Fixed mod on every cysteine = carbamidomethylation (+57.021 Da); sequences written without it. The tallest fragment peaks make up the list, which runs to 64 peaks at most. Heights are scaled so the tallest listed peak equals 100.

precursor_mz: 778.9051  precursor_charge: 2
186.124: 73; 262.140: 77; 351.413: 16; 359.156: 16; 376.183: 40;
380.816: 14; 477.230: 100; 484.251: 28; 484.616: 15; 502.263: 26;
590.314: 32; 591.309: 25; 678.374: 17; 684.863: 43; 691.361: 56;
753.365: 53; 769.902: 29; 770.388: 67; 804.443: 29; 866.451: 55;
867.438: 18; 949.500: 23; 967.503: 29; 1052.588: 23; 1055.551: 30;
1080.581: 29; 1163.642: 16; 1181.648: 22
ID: STGKQNHITITNDK - 0.99
Modified residues: none
Calculated mass: 1555.7954 Da
Error: +0.1 ppm
Share of listed intensity explained: 83%
Bonds covered: 8 of 13
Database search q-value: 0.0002
Precursor neutral mass: 1555.796 Da
Residues the ladder does not order: S1-T2, G3-Q5, N6-H7, D13-K14
Peak labels:
186.124: 73 internal GK; 262.140: 77 y2; 351.413: 16 unassigned; 359.156: 16 y3-NH3; 376.183: 40 y3;
380.816: 14 unassigned; 477.230: 100 y4; 484.251: 28 b9++; 484.616: 15 unassigned; 502.263: 26 b5;
590.314: 32 y5; 591.309: 25 unassigned; 678.374: 17 unassigned; 684.863: 43 y12++; 691.361: 56 y6;
753.365: 53 b7; 769.902: 29 precursor-H2O++; 770.388: 67 precursor-NH3++; 804.443: 29 y7; 866.451: 55 b8;
867.438: 18 unassigned; 949.500: 23 unassigned; 967.503: 29 b9; 1052.588: 23 a10; 1055.551: 30 y9;
1080.581: 29 b10; 1163.642: 16 unassigned; 1181.648: 22 unassigned

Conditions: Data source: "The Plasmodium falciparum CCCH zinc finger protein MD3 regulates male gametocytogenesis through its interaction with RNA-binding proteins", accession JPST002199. The study asks how the CCCH zinc finger protein MD3 controls male gametocyte development in Plasmodium falciparum. Proximity labelling (BioID) of MD3 in gametocytes, followed by mass spectrometry of the biotinylated proteins, was used to map its interaction network. Protein digestion was performed with trypsin. Tandem mass spectra were obtained by HCD.